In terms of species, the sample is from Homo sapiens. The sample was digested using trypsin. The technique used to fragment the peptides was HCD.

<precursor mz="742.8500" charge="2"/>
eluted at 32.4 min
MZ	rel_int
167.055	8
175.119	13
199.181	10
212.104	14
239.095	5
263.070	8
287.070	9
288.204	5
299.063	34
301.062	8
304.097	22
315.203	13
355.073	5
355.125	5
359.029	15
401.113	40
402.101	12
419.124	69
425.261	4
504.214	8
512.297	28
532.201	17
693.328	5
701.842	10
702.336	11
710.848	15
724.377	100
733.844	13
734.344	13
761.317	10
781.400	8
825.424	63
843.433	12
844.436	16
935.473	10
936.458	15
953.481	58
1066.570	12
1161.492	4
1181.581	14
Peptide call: (carb)-Q(deam)MDLQTPDSHLR
Certainty: very high
Next best: n/a
Molecular formula: C60H97N19O23S | Monoisotopic mass: 1483.6725 Da | Mass error: +8.7 ppm | Bond coverage: 9 of 11 | Protein: Pleckstrin homology domain-containing family O member 1 (PLEKHO1, Q53GL0) | Residues: 385-396 | Observed mass: 1483.685 Da | Residues the ladder does not order: Q1-M2, P7-D8
What each peak is: 175.119 y1, 287.070 b2-NH3, 288.204 y2, 304.097 b2, 401.113 b3-H2O, 402.101 b3-NH3, 419.124 b3, 425.261 y3, 504.214 a4, 512.297 y4, 532.201 b4, 724.377 y6, 733.844 precursor-H2O++, 734.344 precursor-H2O++ iso1, 761.317 b6, 825.424 y7, 935.473 y8-H2O, 936.458 y8-NH3, 953.481 y8, 1066.570 y9, 1181.581 y10